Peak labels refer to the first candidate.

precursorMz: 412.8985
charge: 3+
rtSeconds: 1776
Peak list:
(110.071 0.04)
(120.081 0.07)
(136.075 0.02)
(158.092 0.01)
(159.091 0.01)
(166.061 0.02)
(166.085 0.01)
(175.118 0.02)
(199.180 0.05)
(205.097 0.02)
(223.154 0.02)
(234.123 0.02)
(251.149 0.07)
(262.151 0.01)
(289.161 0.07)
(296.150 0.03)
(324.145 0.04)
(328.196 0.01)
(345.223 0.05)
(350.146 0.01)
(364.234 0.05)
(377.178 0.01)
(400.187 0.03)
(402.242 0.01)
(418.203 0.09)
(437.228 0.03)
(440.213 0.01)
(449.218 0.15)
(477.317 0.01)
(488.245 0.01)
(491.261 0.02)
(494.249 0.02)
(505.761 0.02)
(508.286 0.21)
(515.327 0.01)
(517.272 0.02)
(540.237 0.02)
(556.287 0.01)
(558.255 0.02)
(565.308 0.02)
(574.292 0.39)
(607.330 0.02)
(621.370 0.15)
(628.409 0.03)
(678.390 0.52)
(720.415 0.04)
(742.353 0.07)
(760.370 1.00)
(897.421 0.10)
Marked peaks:
175.118 → y1
289.161 → y3
418.203 → y4
517.272 → y5
574.292 → y6
760.370 → y7
897.421 → y8
449.218 → y8^2+
505.761 → y9^2+
477.317 → b4
720.415 → b6
158.092 → y1-NH3
556.287 → y6-H2O
742.353 → y7-H2O
440.213 → y8-H2O^2+
199.180 → a2
223.154 → internal-LH-CO
251.149 → internal-LH
296.150 → internal-HW-CO
324.145 → internal-HW
364.234 → internal-LLH
437.228 → internal-LHW
494.249 → internal-LHWG
110.071 → immonium H
159.091 → immonium W
Interpretation: LLLHWGVEGGR 0.99
Mods: none; Theoretical neutral mass: 1235.6775 Da; Source protein: Alpha-glucan water dikinase-like N-terminal Ig-like domain-containing protein (PPAR00522_LOCUS11356, A0A7S0UXU7); Neutral mass: 1235.674 Da; Order taken from the database: none

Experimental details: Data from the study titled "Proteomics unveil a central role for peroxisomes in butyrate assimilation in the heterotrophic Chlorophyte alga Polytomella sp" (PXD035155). Sample origin: Polytomella sp. SAG 198.80. Sample details: strain: SAG 198.80; material: cells; medium: HBP medium with butyrate (1 gC/L); time: exponential growth phase. Protease for the digest: trypsin. The measurements were made on Q Exactive HF.